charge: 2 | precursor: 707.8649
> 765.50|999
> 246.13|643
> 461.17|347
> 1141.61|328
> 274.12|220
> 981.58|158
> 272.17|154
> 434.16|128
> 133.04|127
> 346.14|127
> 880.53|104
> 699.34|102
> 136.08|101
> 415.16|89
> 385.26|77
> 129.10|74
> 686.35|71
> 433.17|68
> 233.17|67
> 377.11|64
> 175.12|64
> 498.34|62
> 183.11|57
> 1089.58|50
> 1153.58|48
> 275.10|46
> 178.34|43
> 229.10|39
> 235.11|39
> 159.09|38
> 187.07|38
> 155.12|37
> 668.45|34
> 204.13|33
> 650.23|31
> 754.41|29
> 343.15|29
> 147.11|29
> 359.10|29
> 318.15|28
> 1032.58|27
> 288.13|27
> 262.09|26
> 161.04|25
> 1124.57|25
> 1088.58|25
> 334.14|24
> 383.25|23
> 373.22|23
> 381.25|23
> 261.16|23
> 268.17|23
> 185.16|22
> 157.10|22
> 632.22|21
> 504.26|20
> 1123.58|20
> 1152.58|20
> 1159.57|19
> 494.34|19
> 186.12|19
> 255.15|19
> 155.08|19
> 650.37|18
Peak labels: 133.04 (a1), 155.08 (internal-PG), 175.12 (y1), 246.13 (a2), 255.15 (y2-NH3), 262.09 (internal-C[+57.0215]T), 268.17 (internal-PGL), 272.17 (y2), 274.12 (b2), 359.10 (internal-C[+57.0215]TD-H2O), 377.11 (internal-C[+57.0215]TD), 381.25 (internal-PGLL), 383.25 (y7++), 385.26 (y3), 434.16 (b3), 494.34 (internal-PGLLL), 498.34 (y4), 632.22 (b5-H2O), 650.23 (b5), 668.45 (y6), 765.50 (y7), 880.53 (y8), 981.58 (y9), 1141.61 (y10)
Shortlist:
#1 C[+57.0215]LC[+57.0215]TDPGLLLPR [very strong, 99%]
Mods: carbamidomethylation on C1 and carbamidomethylation on C3; Theoretical neutral mass: 1413.7108 Da; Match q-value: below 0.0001; Residues whose order the peaks leave open: C1-L2, G7-L8

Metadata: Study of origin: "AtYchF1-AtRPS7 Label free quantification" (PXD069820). Sample species: Arabidopsis thaliana. The peptides come from proteins digested with trypsin. Note that the data were acquired on Orbitrap Fusion Lumos with HCD fragmentation.